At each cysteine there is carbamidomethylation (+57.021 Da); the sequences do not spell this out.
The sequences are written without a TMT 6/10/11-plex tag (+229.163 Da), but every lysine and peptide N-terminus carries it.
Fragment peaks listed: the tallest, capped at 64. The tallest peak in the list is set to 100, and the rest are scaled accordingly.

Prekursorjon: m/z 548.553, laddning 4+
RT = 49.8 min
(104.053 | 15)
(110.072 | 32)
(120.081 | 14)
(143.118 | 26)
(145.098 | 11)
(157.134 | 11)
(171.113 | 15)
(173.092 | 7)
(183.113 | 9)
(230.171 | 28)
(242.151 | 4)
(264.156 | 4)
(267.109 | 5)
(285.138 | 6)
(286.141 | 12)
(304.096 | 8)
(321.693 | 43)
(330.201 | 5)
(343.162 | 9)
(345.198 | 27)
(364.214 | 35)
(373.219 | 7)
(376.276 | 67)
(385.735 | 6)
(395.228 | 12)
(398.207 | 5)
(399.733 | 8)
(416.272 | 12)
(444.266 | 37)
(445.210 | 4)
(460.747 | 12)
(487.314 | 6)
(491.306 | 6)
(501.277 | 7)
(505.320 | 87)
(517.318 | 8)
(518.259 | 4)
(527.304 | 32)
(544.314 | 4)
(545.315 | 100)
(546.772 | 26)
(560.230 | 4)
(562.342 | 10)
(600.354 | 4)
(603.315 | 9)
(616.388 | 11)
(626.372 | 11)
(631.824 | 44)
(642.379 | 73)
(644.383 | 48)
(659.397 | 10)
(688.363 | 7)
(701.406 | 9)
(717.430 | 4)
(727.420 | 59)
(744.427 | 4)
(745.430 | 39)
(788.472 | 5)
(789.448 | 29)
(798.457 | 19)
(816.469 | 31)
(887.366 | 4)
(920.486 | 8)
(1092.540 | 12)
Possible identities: {"DVTVTAIGIGDMFHEK": "high, 99%"}
Modifications: only the fixed ones
Explained intensity: 87%
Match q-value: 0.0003
From protein: Collagen alpha-2(VI) chain (COL6A2, P12110)
Protein positions: 751-766
Taxon: Homo sapiens
Observed mass: 2190.183 Da
Residues whose order the peaks leave open: none
Annotated peaks: y1 (376.276); y2 (505.320); y3 (642.379); y3^2 (321.693); y4 (789.448); y4^2 (395.228); y5 (920.486); y5^2 (460.747); y6^2 (518.259); y7 (1092.540); y7^2 (546.772); y8^2 (603.315); y9^2 (631.824); y10^2 (688.363); b1 (345.198); b2 (444.266); b3 (545.315); b4 (644.383); b5 (745.430); b6 (816.469); y2-H2O (487.314); b3-H2O (527.304); b4-H2O (626.372); b5-H2O (727.420); b6-H2O (798.457); a2 (416.272); a3 (517.318); a4 (616.388); a6 (788.472); internal-IG-CO (143.118); internal-TA-CO (145.098); internal-IG (171.113); internal-TA (173.092); internal-AIG (242.151); internal-HE (267.109); internal-IGD (286.141); internal-GDM (304.096); internal-GIGD (343.162); M immonium (104.053); H immonium (110.072); F immonium (120.081); intact tag (230.171)

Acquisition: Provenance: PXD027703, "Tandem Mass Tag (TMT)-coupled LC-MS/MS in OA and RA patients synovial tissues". Sample organism: Homo sapiens. Recorded for this sample: run type: fraction series; material: synovial tissue; mixed groups: rheumatoid arthritis pools and osteoarthritis pools; extract: high pH reversed-phase peptide fraction. Proteolytic enzyme: trypsin. Spectra were acquired by HCD fragmentation; the instrument was Q Exactive.